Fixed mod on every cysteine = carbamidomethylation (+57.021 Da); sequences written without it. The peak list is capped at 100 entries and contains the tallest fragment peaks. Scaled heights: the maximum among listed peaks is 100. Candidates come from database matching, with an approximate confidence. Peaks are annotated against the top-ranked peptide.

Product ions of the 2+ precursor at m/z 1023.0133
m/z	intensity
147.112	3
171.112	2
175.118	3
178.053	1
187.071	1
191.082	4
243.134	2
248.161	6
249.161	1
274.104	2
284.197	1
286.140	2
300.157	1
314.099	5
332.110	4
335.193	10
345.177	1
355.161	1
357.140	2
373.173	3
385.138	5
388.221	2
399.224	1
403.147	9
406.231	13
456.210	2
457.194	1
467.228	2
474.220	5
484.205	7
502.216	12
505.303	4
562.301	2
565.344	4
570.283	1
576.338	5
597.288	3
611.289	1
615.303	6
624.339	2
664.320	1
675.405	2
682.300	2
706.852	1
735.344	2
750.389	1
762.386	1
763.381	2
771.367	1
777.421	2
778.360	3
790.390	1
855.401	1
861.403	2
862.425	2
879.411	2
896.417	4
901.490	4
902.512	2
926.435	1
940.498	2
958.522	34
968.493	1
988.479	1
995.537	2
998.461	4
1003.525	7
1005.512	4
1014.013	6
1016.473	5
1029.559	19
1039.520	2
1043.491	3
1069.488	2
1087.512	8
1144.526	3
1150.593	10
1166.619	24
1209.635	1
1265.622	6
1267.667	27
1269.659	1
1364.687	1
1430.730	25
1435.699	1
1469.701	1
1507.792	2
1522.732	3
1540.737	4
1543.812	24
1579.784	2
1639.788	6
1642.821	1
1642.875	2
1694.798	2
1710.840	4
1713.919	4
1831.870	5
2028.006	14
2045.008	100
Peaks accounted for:
* 147.112 = y1
* 171.112 = int(AV)
* 187.071 = int(DA)
* 248.161 = y2
* 274.104 = int(SDA)
* 284.197 = int(AVL)
* 286.140 = int(DAV)
* 300.157 = int(EVA)
* 314.099 = b3-H2O
* 332.110 = b3
* 335.193 = y3
* 355.161 = int(AGPE)
* 373.173 = int(SDAV)
* 385.138 = b4-H2O
* 388.221 = y4-H2O
* 399.224 = int(DAVL)
* 403.147 = b4
* 406.231 = y4
* 474.220 = a5
* 484.205 = b5-H2O
* 502.216 = b5
* 505.303 = y5
* 576.338 = y6
* 597.288 = b6-H2O
* 615.303 = b6
* 675.405 = y7
* 735.344 = b14^2
* 778.360 = b7
* 861.403 = b8-H2O
* 879.411 = b8
* 901.490 = y9
* 958.522 = y10
* 988.479 = a9
* 998.461 = b9-H2O
* 1014.013 = parent-H2O^2
* 1016.473 = b9
* 1029.559 = y11
* 1069.488 = b10-H2O
* 1087.512 = b10
* 1144.526 = b11
* 1166.619 = y12
* 1267.667 = y13
* 1430.730 = y14
* 1469.701 = b14
* 1522.732 = b15-H2O
* 1540.737 = b15
* 1543.812 = y15
* 1639.788 = b16
* 1642.875 = y16
* 1710.840 = b17
* 1713.919 = y17
Sequences that fit:
1) ESDAVLYTHAGPEVAVASTK	99%
Mods: none; Cleavages seen: 16 of 19; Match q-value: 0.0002; Source protein: Glutamine--fructose-6-phosphate aminotransferase [isomerizing] (glmS3, A0ABY3Z585); Position in protein: 386-405; Taxon: Streptomyces rimosus; Neutral mass: 2044.012 Da

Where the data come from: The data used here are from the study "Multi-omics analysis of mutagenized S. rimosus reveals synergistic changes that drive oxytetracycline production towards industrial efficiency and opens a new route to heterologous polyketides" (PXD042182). The biological material was derived from Streptomyces rimosus subsp. rimosus. Experimental condition: material: cells. The proteins underwent trypsin digestion. The spectra were recorded on Q Exactive HF. Multiply charged fragments may be listed at their singly charged m/z, since the data were charge-deconvoluted.